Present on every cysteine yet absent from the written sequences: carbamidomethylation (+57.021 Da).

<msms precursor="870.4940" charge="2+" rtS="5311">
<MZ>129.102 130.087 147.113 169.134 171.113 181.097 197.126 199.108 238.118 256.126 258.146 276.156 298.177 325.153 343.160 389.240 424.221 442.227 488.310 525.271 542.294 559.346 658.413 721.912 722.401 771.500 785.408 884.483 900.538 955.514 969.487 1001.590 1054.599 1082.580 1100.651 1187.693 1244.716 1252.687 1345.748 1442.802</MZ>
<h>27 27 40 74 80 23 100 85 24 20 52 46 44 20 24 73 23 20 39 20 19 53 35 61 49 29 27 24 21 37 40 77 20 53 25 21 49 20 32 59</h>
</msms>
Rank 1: VPTPTGSVTELVAVLEK
Reliability: 99%
Molecular formula: C78H134N18O26 | Calculated monoisotopic mass: 1738.9717 Da | Precursor error: +1.0 ppm | Explained intensity: 82% | Cleavages seen: 15 of 16 | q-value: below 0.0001 | Source protein: Glyceraldehyde-3-phosphate dehydrogenase (gap, A0A0H2US80) | Neutral mass: 1738.973 Da
Fragment annotation: 129.102 y1-H2O | 130.087 y1-NH3 | 147.113 y1 | 169.134 a2 | 171.113 internal VA | 181.097 internal PT-H2O | 197.126 b2 | 199.108 internal PT | 258.146 y2-H2O | 276.156 y2 | 298.177 b3 | 343.160 internal PTGS | 389.240 y3 | 442.227 internal PTGSV | 488.310 y4 | 559.346 y5 | 658.413 y6 | 721.912 y14 2+ | 771.500 y7 | 900.538 y8 | 969.487 b10 | 1001.590 y9 | 1082.580 b11 | 1100.651 y10 | 1187.693 y11 | 1244.716 y12 | 1252.687 b13 | 1345.748 y13 | 1442.802 y14

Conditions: Organism(s): Streptococcus pneumoniae TIGR4. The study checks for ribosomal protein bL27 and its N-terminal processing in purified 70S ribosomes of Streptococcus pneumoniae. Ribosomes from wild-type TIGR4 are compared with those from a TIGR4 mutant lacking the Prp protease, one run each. Experimental condition: strain: TIGR4; material: purified 70S ribosome; genotype: wild type; extract: in-gel trypsin digest, three gel slices. Digestion: trypsin. Data were collected on Q Exactive HF.